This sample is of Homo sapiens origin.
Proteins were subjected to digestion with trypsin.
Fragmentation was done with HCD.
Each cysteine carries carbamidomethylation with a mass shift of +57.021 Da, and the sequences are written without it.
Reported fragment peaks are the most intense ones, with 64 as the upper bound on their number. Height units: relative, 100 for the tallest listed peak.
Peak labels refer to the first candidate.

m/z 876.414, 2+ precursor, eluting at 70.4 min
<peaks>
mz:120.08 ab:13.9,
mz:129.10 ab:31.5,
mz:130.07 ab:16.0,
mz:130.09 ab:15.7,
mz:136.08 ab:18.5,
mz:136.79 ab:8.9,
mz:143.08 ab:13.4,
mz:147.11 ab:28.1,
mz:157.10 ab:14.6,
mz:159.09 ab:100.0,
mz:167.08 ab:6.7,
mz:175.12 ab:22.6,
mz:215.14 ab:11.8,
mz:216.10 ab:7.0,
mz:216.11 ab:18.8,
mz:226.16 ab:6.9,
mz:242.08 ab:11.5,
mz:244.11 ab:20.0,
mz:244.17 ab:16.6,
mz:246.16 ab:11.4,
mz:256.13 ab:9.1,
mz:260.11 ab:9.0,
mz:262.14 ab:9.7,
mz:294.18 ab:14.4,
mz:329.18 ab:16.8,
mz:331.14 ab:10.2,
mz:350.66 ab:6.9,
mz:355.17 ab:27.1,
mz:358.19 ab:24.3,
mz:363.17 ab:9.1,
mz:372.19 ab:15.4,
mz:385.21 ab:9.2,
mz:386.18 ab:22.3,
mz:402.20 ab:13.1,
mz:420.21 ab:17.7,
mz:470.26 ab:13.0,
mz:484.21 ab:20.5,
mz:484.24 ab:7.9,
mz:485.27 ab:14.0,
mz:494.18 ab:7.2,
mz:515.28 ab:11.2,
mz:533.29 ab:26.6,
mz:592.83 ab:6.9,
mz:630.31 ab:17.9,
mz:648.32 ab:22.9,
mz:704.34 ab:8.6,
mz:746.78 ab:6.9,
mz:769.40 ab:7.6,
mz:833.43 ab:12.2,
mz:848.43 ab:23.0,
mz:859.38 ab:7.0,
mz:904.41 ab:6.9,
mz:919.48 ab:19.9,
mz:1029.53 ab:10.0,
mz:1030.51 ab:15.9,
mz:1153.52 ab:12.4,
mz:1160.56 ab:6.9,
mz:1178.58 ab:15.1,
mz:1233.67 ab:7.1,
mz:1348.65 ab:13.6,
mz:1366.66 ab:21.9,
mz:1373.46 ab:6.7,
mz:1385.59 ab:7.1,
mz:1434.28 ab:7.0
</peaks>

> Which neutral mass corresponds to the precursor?
1750.813 Da, where the mass equals 2 times (m/z − 1.00728).

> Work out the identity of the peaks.
147.11 → y1 +K
262.14 → y2 +D
420.21 → y4 +GT
533.29 → y5 +L
648.32 → y6 +D
848.43 → y8 +SL
919.48 → y9 +A
1178.58 → y11 +MQ
1366.66 → y13 +ST
143.08 → b1 +[Carbamyl]-V
386.18 → b3 +GW
904.41 → b8
129.10 → y1-18
130.09 → y1-17
402.20 → y4-18
515.28 → y5-18
630.31 → y6-18
1029.53 → y10-18
1030.51 → y10-17
1160.56 → y11-18
1348.65 → y13-18
358.19 → a3
216.11 → int(GW-28)
244.11 → int(GW)
260.11 → int(MQ)
331.14 → int(GWS)
159.09 → imm W

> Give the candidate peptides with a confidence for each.
[Carbamyl]-VGWSTMQASLDLGTDK
Probability: 0.99

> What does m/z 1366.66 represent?
What appears at m/z 1366.66 is y13, namely the last 13 residues (STMQASLDLGTDK), charge 1+.

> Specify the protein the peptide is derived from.
ATP-dependent RNA helicase DDX1 (DDX1, Q92499), residues 147 to 162.

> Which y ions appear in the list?
y1, y2, y4, y5, y6, y8, y9, y11 and y13.